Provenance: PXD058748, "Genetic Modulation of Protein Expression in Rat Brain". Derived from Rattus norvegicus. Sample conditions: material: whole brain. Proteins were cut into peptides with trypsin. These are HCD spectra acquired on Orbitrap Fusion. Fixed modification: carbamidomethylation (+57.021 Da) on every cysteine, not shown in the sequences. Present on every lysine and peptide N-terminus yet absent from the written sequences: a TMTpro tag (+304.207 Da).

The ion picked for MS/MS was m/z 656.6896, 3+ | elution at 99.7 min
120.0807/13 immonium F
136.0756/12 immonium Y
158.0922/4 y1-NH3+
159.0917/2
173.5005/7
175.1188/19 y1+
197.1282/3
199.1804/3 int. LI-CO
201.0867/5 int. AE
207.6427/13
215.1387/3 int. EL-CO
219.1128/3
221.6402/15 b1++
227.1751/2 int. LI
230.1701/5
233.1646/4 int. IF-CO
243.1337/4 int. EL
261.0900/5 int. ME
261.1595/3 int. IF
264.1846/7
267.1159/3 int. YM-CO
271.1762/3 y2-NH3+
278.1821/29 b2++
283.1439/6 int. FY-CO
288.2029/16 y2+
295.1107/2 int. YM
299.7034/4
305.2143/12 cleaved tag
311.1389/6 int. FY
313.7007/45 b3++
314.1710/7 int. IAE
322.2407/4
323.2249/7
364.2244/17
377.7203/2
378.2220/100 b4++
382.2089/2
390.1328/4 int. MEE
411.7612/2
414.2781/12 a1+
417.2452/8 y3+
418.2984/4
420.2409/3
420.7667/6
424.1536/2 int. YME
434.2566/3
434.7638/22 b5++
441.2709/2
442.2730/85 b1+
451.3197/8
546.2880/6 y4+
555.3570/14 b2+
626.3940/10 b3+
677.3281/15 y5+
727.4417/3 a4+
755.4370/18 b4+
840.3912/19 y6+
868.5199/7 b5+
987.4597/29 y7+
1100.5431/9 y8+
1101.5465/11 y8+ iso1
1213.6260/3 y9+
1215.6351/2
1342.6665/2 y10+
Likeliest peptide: HIAELIFYMEELR, confident
Chemical formula: C85[13C]7H143N19[15N]2O24S
Explained intensity: 85%
Backbone bonds with an ion: 12 of 12
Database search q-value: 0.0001
Order not fixed by the main ion series: none